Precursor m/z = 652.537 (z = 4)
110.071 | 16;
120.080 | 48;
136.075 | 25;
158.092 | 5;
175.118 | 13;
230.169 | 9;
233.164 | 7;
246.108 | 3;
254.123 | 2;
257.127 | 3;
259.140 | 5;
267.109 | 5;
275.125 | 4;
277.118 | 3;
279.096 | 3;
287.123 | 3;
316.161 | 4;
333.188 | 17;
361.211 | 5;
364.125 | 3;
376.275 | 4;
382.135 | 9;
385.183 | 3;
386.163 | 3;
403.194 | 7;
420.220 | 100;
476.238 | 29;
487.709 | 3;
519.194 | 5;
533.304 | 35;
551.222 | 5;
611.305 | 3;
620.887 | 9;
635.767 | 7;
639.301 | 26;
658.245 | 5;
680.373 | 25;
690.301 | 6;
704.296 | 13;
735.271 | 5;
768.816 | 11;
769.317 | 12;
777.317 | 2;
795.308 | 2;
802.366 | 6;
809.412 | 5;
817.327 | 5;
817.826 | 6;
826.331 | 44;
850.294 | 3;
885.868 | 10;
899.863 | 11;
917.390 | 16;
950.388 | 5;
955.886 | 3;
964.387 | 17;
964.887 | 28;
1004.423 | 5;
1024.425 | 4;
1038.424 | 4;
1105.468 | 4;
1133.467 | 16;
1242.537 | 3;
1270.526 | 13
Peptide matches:
1. [TMT6plex]-MDYYDSEHHEDFEFISGTR, very strong
Formula: C112[13C]4H160N27[15N]O39S
Calculated monoisotopic mass: 2606.1223 Da
Matched intensity: 88%
Cleavages seen: 17 of 18
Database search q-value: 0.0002
Precursor neutral mass: 2606.119 Da
Fragment ions:
420.22	y4
120.08	imm(F)
826.33	b11(2+)
533.30	y5
476.24	b2
964.89	b13(2+)+i
639.30	b3
680.37	y6
136.08	imm(Y)
333.19	y3
964.39	b13(2+)
1133.47	b7
917.39	b5
110.07	imm(H)
175.12	y1
704.30	b9(2+)
1270.53	b8
769.32	b10(2+)+i
899.86	b12(2+)
768.82	b10(2+)
382.14	internal HED
230.17	whole tag
403.19	y4-17
635.77	b8(2+)
817.83	b11-18(2+)+i
802.37	b4
267.11	internal EH
551.22	b11(3+)
259.14	y2-17
158.09	y1-17
519.19	internal HHED
809.41	y7
817.33	b11-18(2+)
361.21	b1
1004.42	b6
1105.47	a7
275.13	internal HH
316.16	y3-17
277.12	internal FE
246.11	internal SGT
1242.54	a8
279.10	internal DY
364.13	internal HED-18
611.31	a3

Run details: Species in the dataset: Homo sapiens and Mus musculus. Experimental condition: method: TMT isobaric labelling, high pH reversed-phase fractionation, nanoLC-MS/MS DDA; fraction: fraction 7. The peptides result from digestion with trypsin. Fragmentation mode: HCD.